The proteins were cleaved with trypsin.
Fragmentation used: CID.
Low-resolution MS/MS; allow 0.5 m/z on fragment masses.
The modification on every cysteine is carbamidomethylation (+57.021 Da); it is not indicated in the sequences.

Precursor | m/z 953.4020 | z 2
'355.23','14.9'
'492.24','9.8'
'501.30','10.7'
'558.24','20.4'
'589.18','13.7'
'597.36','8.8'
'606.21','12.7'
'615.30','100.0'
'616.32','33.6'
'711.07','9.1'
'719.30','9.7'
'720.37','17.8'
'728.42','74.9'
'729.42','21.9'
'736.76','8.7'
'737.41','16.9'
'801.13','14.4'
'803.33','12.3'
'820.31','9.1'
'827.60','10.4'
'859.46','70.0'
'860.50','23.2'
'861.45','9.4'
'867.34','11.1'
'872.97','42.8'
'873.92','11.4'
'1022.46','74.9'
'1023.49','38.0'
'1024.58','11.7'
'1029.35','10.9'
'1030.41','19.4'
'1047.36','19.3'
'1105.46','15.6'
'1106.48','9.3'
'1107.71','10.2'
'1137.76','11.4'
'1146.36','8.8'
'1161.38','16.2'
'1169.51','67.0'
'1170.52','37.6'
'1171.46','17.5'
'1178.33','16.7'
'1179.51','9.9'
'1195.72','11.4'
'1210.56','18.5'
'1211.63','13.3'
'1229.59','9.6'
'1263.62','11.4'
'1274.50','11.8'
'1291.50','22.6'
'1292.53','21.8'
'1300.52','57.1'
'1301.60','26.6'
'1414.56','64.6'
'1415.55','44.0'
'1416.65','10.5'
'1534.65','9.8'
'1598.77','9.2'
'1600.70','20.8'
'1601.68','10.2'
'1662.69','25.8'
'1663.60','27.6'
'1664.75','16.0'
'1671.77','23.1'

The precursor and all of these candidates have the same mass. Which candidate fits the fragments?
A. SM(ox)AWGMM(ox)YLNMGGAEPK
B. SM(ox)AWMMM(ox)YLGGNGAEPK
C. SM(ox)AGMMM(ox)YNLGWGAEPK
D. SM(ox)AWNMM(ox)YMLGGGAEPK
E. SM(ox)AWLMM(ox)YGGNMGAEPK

Option: D; peptide: SM(ox)AWNMM(ox)YMLGGGAEPK.

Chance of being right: 0.99
Assignments: {"y3-H2O": 355.23, "b4": 492.24, "y5": 501.30, "y6": 558.24, "b5-NH3": 589.18, "y7-H2O": 597.36, "b5": 606.21, "y7": 615.30, "y7 13C": 616.32, "b6-H2O": 719.30, "b6-NH3": 720.37, "y8": 728.42, "y8 13C": 729.42, "b6": 737.41, "y14^2": 801.13, "y9": 859.46, "y9 13C": 860.50, "b7-NH3": 867.34, "y10": 1022.46, "y10 13C": 1023.49, "b8-H2O": 1029.35, "b8-NH3": 1030.41, "b8": 1047.36, "b9-NH3": 1161.38, "y11": 1169.51, "y11 13C": 1170.52, "b9": 1178.33, "b9 13C": 1179.51, "b10-NH3": 1274.50, "b10": 1291.50, "b10 13C": 1292.53, "y12": 1300.52, "y12 13C": 1301.60, "y13": 1414.56, "y13 13C": 1415.55, "y14": 1600.70, "y14 13C": 1601.68, "b15": 1662.69, "b15 13C": 1663.60, "y15": 1671.77}